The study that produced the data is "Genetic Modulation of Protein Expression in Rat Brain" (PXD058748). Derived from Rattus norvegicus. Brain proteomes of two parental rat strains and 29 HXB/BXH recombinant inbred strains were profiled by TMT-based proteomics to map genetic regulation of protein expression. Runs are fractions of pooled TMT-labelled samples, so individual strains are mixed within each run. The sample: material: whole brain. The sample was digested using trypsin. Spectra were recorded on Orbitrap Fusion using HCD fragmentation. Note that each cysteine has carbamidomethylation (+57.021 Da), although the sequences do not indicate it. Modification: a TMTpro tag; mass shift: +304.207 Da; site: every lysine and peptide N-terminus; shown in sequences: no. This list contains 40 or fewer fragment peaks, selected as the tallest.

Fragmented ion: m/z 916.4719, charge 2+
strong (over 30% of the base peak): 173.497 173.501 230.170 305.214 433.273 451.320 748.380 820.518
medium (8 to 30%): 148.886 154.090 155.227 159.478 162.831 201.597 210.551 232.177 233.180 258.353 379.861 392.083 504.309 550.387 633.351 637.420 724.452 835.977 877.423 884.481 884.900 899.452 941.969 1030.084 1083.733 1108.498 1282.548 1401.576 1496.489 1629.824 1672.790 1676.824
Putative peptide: QAEDEACSSVK
Chance of being right: 0.99
Modifications: only the fixed ones
Theoretical neutral mass: 1830.9279 Da
Precursor error: +0.7 ppm
Share of listed intensity explained: 43%
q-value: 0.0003
Explained peaks: {"cleaved tag": 305.21, "b_1": 433.27, "y_1": 451.32, "b_2": 504.31, "y_2": 550.39, "b_3": 633.35, "y_3": 637.42, "y_4": 724.45, "b_4": 748.38, "b_5": 877.42, "y_5": 884.48, "b_7": 1108.50, "b_9": 1282.55}